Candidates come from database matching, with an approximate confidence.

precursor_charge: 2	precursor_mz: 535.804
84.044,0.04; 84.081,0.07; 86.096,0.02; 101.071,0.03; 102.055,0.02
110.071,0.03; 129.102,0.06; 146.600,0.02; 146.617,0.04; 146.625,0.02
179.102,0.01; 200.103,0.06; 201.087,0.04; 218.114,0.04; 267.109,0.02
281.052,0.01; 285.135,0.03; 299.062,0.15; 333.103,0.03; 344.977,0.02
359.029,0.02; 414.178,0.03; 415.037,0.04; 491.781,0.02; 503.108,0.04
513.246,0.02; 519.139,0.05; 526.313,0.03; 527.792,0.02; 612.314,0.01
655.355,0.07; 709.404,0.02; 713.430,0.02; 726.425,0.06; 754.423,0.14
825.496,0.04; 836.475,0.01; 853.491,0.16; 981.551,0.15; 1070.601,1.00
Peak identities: y2 +QA (218.114), b4 (526.313), b5 +E (655.355), b6 +V (754.423), b7 +V (853.491), b8 +Q (981.551), y2-H2O (200.103), y2-NH3 (201.087), a6 (726.425), a7 (825.496), parent (1070.601), int. FHE (414.178), int. FHEV (513.246), immonium E-H2O (84.044), immonium K-NH3 (84.081), immonium L/I (86.096), immonium Q (101.071), immonium E (102.055), immonium H (110.071)
Sequences that fit:
1) KLFHEVVQA (99%)
Chemical formula: C50H79N13O13 | Calculated mass: 1069.5920 Da | Explained intensity: 76% | Backbone bonds with an ion: 5 of 8 | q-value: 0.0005 | Protein: Nucleolar complex protein 2 homolog (NOC2L, Q9Y3T9) | Measured neutral mass: 1069.593 Da

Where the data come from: The sample was sourced from Homo sapiens. Sample details: run type: fraction series; strain: SK-N-MC expressing HLA-A*02:01; material: cells; health: Ewing sarcoma; treatment: untreated; extract: HLA class I peptides (bb7.2 immunoprecipitation); fraction: 8. The peptides were not produced by a protease digestion step. Spectra from Orbitrap Fusion.